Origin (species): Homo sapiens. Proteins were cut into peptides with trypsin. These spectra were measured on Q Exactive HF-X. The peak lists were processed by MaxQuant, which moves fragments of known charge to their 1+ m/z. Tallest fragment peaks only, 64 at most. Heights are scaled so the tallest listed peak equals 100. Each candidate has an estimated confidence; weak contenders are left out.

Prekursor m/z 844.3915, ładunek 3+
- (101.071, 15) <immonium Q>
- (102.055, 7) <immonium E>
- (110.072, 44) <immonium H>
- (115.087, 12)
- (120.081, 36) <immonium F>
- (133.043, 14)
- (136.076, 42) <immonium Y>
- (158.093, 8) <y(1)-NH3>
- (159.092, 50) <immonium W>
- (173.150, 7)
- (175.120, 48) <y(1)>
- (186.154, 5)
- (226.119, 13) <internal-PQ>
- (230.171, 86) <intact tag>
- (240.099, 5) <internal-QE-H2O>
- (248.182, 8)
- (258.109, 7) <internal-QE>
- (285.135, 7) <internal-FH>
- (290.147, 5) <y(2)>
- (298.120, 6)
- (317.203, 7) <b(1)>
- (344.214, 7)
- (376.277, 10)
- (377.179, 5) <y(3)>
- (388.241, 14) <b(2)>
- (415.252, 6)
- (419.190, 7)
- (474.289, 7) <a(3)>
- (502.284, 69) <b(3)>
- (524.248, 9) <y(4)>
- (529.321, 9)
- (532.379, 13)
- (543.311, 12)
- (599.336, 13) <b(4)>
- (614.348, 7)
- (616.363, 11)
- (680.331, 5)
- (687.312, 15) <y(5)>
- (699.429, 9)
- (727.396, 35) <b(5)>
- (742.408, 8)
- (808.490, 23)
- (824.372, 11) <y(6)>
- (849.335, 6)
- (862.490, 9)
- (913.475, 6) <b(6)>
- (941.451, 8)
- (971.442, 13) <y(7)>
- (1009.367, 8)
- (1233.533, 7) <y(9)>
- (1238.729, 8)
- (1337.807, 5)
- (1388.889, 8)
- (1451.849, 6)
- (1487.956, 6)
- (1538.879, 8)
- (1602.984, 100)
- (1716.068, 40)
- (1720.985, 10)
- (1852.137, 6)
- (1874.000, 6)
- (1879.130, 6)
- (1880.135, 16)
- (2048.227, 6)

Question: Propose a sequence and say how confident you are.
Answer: (+229.16)-SANPQWQEQFDFHYFSDR
Match confidence: 0.99
Alternative assignments: n/a

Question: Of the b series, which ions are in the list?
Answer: b1, b2, b3, b4, b5 and b6.

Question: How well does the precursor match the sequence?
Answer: Taking 844.3908 as the calculated m/z, the error equals +0.9 ppm.